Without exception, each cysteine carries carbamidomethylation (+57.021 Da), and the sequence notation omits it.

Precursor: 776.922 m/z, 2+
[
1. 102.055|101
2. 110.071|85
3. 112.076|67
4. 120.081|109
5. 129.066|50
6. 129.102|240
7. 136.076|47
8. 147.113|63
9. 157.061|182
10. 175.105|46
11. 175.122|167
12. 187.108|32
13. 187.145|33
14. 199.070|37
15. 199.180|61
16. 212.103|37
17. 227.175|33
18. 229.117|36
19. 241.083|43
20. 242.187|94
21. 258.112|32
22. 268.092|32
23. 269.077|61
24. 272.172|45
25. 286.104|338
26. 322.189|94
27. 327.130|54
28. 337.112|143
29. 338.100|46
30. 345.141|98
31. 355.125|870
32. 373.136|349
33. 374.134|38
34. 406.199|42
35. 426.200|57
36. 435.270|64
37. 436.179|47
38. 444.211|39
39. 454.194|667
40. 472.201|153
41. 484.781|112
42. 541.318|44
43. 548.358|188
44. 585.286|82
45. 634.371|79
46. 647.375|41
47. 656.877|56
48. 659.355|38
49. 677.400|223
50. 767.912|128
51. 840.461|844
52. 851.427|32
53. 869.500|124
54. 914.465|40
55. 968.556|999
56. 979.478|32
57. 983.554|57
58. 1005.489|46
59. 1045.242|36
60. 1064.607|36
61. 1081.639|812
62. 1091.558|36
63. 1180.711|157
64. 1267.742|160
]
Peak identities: 175.122 is y1 +R; 322.189 is y2 +F; 435.270 is y3 +L; 548.358 is y4 +L; 677.400 is y5 +E; 840.461 is y6 +Y; 968.556 is y7 +K; 484.781 is y7^2; 1081.639 is y8 +I; 541.318 is y8^2; 1180.711 is y9 +V; 1267.742 is y10 +S; 634.371 is y10^2; 157.061 is b1 +(fo)-Q; 286.104 is b2 +E; 373.136 is b3 +S; 472.201 is b4 +V; 585.286 is b5 +I; 1005.489 is b8 +KYE; 1064.607 is y8-NH3; 268.092 is b2-H2O; 269.077 is b2-NH3; 355.125 is b3-H2O; 454.194 is b4-H2O; 129.066 is a1; 258.112 is a2; 345.141 is a3; 444.211 is a4; 767.912 is precursor-H2O^2; 187.108 is int. SV; 199.180 is int. LL-CO; 227.175 is int. LL; 242.187 is int. IK; 406.199 is int. YEL; 102.055 is Imm-E; 120.081 is Imm-F; 136.076 is Imm-Y
Candidate peptides: {"(fo)-QESVIKYELLFR": "90%"}
PTMs: formylation on the N-terminus
Calculated monoisotopic mass: 1551.8297 Da
Backbone bonds with an ion: 11 of 11
Neutral mass: 1551.829 Da
Residues whose order the peaks leave open: none

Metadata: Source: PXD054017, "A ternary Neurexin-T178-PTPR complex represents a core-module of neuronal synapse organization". The study's record names Mus musculus and Rattus norvegicus. Peptides were produced with trypsin as the protease.